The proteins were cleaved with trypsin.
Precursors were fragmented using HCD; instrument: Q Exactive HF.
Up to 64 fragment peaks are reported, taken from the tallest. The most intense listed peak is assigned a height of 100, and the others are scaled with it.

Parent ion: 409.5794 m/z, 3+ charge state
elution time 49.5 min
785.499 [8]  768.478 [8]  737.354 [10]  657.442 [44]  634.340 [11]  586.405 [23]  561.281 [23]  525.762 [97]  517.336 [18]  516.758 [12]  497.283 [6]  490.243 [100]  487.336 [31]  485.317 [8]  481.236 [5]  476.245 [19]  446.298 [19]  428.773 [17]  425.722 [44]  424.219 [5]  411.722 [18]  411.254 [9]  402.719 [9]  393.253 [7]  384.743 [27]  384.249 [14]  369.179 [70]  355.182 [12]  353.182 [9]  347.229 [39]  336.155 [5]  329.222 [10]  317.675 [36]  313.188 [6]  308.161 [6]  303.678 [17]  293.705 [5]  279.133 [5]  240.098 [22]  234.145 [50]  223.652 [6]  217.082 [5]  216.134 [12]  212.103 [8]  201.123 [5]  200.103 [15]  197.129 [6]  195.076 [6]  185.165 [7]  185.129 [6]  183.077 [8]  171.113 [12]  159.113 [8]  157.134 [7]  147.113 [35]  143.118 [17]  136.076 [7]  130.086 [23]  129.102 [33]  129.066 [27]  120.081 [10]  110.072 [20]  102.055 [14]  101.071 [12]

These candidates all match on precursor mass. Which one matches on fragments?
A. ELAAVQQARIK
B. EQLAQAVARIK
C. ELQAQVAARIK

(B)
b and y ions matched to peaks: 2 for A, 10 for B and 7 for C.

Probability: 99%
Annotated peaks: {"101.071": "imm(Q)", "102.055": "a1", "129.102": "y1-18", "130.086": "y1-17", "147.113": "y1", "240.098": "b2-18", "293.705": "y5(2+)", "313.188": "int QLA", "329.222": "y6(2+)", "353.182": "b3-18", "384.743": "y7-17(2+)", "393.253": "y7(2+)", "424.219": "b4-18", "428.773": "y8(2+)", "485.317": "y9(2+)", "487.336": "y4", "586.405": "y5", "657.442": "y6", "768.478": "y7-17", "785.499": "y7"}